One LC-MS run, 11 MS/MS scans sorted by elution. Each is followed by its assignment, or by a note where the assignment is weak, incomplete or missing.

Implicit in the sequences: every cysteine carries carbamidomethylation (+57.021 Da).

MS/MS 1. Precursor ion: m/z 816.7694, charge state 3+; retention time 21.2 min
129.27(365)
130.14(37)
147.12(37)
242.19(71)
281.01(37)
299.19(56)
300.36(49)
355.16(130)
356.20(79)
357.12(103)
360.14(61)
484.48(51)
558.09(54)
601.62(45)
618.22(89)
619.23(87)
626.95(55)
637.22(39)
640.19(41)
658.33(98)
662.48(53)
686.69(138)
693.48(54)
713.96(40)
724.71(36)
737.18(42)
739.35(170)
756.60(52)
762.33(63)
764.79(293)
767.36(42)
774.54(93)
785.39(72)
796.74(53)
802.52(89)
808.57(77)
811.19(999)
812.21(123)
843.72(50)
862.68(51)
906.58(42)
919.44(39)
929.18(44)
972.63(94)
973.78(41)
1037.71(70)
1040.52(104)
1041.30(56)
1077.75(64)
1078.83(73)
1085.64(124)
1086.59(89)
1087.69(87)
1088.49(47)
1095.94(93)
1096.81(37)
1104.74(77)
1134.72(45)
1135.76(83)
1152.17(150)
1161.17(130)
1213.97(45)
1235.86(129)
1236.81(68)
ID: no confident match

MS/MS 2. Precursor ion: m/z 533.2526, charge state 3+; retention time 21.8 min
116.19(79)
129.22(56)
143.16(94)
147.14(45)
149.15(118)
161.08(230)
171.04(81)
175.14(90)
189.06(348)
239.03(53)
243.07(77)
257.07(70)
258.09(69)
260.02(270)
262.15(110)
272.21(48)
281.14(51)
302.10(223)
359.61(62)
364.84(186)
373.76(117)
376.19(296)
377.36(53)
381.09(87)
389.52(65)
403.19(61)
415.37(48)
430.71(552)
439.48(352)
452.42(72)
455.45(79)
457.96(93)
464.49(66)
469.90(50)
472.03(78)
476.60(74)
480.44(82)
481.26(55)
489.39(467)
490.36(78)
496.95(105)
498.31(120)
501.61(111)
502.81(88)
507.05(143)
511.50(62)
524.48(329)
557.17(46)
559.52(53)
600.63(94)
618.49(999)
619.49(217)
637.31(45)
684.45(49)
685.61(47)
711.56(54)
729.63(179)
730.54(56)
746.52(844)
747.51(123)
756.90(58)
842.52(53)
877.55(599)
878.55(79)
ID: no peptide assigned

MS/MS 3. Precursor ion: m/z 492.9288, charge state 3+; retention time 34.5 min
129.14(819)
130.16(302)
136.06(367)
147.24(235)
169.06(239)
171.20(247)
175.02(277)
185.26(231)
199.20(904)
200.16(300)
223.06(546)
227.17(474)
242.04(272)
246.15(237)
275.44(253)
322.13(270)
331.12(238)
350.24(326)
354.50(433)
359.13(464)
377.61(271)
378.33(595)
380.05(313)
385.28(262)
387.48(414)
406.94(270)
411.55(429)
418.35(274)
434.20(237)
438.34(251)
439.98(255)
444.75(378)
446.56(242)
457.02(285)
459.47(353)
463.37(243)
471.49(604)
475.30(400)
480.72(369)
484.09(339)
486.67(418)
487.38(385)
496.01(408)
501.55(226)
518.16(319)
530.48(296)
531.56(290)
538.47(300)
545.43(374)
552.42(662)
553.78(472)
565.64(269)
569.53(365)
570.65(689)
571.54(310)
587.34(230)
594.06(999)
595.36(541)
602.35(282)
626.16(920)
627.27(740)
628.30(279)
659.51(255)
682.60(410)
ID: none found

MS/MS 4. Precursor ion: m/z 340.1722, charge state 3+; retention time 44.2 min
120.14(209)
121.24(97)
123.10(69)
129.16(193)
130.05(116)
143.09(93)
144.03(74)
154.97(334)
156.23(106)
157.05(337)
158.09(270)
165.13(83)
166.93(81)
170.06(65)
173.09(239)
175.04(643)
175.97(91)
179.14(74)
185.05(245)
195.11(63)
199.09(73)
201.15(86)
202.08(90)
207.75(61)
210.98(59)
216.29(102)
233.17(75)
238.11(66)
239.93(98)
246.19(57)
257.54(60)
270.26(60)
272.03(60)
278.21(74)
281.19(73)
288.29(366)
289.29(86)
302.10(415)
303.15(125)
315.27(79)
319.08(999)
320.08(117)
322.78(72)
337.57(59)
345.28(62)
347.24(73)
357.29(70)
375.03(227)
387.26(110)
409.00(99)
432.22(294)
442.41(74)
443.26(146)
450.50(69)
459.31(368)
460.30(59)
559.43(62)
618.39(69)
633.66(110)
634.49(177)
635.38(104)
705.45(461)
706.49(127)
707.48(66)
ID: no confident match

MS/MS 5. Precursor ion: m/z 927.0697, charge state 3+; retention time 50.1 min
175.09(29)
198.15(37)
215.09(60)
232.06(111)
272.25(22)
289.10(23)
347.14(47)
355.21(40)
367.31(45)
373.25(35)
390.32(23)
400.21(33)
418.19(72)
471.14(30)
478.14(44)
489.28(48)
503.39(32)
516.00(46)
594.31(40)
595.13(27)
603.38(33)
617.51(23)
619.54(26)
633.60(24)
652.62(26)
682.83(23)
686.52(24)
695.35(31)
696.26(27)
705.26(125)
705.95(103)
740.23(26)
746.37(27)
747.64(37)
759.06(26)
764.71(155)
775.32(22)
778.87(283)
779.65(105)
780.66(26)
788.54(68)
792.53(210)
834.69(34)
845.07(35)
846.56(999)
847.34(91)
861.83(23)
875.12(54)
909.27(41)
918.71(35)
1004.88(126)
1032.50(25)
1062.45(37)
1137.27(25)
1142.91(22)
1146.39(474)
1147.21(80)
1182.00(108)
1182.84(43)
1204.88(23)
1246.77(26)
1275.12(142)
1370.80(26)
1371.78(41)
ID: ACGEAPADGSDAAEASDWTEGTVAERR (confidence 0.90)
Modified residues: only the fixed ones | Elemental formula: C111H171N35O47S | Cleavages seen: 7 of 26
Assigned peaks:
| m/z | ion |
|---|---|
| 1146.39 | y22++ |
| 764.71 | y22+++ |
| 1004.88 | y19++ |
| 232.06 | b2 |
| 1182.00 | y23++ |
| 418.19 | b4 |
| 875.12 | y16++ |
| 489.28 | b5 |
| 400.21 | b4-H2O |
| 471.14 | b5-H2O |
| 175.09 | y1 |
| 289.10 | b3 |

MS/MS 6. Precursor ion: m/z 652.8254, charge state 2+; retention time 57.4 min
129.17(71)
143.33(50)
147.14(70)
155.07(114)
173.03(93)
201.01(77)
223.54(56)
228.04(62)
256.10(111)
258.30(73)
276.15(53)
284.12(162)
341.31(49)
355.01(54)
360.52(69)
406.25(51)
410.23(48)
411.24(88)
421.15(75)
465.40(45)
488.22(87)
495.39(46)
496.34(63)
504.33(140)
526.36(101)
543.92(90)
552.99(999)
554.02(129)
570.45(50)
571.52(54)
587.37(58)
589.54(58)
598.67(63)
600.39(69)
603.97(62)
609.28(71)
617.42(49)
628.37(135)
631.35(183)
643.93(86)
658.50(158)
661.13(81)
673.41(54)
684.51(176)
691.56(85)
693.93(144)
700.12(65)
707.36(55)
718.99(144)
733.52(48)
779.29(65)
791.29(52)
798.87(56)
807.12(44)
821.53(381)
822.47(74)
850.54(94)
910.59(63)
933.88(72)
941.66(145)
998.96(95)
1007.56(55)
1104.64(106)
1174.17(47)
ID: AEPWHLYNFK (confidence 0.98)
Modified residues: none | Elemental formula: C64H85N15O15 | Cleavages seen: 7 of 9
Assigned peaks:
| m/z | ion |
|---|---|
| 552.99 | y8++ |
| 821.53 | y6 |
| 684.51 | y5 |
| 504.33 | y7++ |
| 1104.64 | y8 |
| 173.03 | a2 |
| 411.24 | y6++ |
| 643.93 | p-H2O++ |
| 201.01 | b2 |
| 822.47 | y6 iso1 |
| 129.17 | y1-H2O |
| 147.14 | y1 |
| 1007.56 | y7 |
| 571.52 | y4 |
| 276.15 | y2-H2O |
| 617.42 | y9++ |

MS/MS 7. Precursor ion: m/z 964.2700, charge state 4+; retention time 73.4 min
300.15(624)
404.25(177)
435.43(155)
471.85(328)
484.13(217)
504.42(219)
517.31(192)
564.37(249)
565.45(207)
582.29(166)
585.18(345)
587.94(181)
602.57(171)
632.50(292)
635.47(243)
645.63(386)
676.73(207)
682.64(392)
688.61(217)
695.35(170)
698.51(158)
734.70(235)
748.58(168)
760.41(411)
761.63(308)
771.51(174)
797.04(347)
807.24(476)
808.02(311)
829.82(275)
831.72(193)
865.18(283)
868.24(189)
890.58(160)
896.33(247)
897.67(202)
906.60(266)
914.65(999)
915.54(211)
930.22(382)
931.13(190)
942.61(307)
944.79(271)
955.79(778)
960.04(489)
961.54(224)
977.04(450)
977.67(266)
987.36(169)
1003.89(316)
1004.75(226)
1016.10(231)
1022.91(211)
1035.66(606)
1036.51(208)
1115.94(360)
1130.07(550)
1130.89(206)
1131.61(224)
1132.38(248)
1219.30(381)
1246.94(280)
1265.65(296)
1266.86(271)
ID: unassigned

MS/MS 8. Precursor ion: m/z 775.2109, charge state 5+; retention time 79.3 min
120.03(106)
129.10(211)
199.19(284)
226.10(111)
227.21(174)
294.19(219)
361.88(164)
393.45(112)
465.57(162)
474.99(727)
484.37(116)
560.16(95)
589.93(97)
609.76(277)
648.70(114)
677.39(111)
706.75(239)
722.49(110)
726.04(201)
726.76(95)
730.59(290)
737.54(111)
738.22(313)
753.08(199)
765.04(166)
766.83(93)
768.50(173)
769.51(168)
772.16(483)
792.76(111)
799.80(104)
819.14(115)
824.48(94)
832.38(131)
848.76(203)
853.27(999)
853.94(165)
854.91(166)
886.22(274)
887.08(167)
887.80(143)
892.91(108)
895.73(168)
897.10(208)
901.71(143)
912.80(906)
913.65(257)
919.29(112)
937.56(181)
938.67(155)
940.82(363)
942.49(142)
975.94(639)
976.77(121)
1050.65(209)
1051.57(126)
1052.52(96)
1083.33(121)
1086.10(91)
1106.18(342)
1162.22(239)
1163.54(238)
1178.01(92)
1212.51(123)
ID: no peptide assigned

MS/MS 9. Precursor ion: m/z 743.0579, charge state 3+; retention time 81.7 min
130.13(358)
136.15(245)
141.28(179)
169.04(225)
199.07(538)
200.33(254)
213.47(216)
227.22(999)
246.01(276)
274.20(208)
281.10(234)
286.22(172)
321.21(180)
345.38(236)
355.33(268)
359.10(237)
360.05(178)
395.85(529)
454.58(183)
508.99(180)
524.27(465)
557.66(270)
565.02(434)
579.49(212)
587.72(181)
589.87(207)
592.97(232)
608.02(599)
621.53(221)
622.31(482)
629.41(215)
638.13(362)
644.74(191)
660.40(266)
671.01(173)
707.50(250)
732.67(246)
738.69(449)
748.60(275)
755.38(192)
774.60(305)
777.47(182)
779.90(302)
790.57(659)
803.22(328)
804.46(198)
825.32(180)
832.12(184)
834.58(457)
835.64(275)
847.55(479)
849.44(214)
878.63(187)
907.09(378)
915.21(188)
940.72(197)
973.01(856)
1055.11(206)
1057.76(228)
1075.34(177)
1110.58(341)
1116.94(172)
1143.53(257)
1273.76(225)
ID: no reliable match

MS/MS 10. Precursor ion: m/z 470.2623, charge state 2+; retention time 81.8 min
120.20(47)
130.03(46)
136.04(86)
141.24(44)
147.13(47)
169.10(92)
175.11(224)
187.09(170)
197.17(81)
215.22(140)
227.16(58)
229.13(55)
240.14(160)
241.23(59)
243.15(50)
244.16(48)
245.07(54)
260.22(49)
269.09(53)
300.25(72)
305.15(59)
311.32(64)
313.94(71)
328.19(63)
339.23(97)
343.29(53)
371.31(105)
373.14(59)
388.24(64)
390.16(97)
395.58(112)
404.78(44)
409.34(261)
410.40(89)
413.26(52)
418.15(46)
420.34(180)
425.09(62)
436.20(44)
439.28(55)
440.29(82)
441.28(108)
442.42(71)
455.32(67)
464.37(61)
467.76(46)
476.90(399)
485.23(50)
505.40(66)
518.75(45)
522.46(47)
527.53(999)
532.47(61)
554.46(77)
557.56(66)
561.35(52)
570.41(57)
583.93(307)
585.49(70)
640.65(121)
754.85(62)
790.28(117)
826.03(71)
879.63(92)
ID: SVLAWHAR (confidence 0.55); or something else (confidence 0.45)
Assigned peaks:
| m/z | ion |
|---|---|
| 175.11 | y1 |
| 187.09 | b2 |
| 371.31 | b4 |
| 169.10 | b2-H2O |
| 300.25 | b3 |
| 229.13 | y2-NH3 |

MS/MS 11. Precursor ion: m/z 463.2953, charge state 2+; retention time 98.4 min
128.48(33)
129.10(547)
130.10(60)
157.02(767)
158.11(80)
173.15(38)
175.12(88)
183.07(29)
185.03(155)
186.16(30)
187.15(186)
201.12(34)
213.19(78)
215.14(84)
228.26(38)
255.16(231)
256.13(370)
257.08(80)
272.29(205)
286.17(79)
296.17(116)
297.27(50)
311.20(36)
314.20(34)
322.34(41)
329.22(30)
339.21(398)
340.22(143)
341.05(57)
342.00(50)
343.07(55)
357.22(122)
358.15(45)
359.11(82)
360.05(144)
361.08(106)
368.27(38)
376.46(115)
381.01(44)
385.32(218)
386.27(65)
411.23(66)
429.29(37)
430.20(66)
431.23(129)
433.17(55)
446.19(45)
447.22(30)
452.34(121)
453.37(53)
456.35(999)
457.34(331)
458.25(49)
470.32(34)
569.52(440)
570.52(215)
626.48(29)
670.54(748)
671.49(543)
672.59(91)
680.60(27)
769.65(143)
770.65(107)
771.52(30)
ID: unassigned

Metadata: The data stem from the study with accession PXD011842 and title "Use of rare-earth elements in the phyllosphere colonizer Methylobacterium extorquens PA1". In terms of species, the sample is from Methylorubrum extorquens PA1. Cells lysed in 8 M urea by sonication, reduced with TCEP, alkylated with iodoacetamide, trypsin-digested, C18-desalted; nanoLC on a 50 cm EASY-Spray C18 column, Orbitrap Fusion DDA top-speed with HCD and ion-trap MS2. Sample conditions: strain: PA1; material: bacterial cells. Digest: trypsin. Setup: Orbitrap Fusion, HCD. Fragments were measured at unit resolution, so match them within 0.5 m/z.